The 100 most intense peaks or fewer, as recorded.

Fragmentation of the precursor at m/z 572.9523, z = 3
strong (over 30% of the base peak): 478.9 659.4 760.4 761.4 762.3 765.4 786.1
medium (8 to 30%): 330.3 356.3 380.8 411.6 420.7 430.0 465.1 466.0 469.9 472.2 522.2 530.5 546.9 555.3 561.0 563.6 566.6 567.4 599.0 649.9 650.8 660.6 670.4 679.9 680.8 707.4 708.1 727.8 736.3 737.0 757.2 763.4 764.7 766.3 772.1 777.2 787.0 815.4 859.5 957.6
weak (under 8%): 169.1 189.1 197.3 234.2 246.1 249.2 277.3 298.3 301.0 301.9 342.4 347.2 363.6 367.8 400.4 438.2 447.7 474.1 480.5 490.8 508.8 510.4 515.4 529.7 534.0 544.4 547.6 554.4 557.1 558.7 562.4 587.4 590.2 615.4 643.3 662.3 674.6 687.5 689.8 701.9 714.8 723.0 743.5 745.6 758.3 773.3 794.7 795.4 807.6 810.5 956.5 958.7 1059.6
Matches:
1. STDDRGEPVTHYLVK (very high)
Mass error: -7.4 ppm
Explained intensity: 42%
Bond coverage: 12 of 14
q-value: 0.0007
Protein: Chromodomain-helicase-DNA-binding protein 7 (CHD7, Q9P2D1)
Location: 893-907
Protein's organism: Homo sapiens
Observed mass: 1715.835 Da
Annotation:
189.1 → b2
246.1 → y2
330.3 → y5++
420.7 → b8-H2O++
430.0 → b8++ or y7++
478.9 → y8++
522.2 → y4
649.9 → y11++
659.4 → y5
679.9 → b12++
707.4 → y12++
736.3 → b13++
760.4 → y6
761.4 → b7
762.3 → b7 iso1
764.7 → y13++
786.1 → b14++
815.4 → y14++
859.5 → y7
956.5 → y8

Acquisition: organism=Homo sapiens. Digestion of the proteins employed trypsin. These are CID spectra acquired on LTQ Orbitrap Velos. Low-resolution MS/MS; allow 0.5 m/z on fragment masses.